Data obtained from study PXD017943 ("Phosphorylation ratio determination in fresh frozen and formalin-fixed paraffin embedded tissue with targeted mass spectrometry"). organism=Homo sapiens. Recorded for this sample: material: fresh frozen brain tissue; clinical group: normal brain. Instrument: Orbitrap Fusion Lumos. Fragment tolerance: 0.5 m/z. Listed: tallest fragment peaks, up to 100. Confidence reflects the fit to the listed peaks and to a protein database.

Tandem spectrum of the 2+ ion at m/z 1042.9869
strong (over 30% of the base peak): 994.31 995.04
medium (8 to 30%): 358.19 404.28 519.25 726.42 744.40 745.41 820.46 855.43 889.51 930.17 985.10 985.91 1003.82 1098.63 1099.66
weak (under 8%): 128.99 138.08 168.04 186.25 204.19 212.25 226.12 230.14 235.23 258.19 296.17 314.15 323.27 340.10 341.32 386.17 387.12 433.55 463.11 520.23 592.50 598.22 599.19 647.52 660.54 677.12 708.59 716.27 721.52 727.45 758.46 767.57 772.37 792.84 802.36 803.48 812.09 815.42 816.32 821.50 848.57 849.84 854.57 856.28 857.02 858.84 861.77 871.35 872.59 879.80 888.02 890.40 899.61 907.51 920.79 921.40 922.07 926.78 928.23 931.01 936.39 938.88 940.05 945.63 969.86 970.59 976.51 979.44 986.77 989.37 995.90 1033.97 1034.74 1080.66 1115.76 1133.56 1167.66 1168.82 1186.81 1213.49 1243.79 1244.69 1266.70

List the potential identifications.
KTQPHEVS[+79.9663]PEQPKDQEK
Assignment confidence: almost certain
Alternatives: none

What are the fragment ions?
404.28 y3
519.25 y4
744.40 y6
1098.63 y9
230.14 b2
358.19 b3
721.52 b6
820.46 b7
1213.49 b10
258.19 y2-H2O
386.17 y3-H2O
726.42 y6-H2O
1167.66 y10-H3PO4
1266.70 y11-H3PO4
930.17 y16-H3PO4²⁺
212.25 b2-H2O
802.36 b7-H2O
803.48 b7-NH3
889.51 b8-H3PO4
855.43 y7-NH3 or y14-H2O²⁺
994.31 precursor-H3PO4²⁺
520.23 y4 13C
745.41 y6 13C
821.50 b7 13C
890.40 b8-H3PO4 13C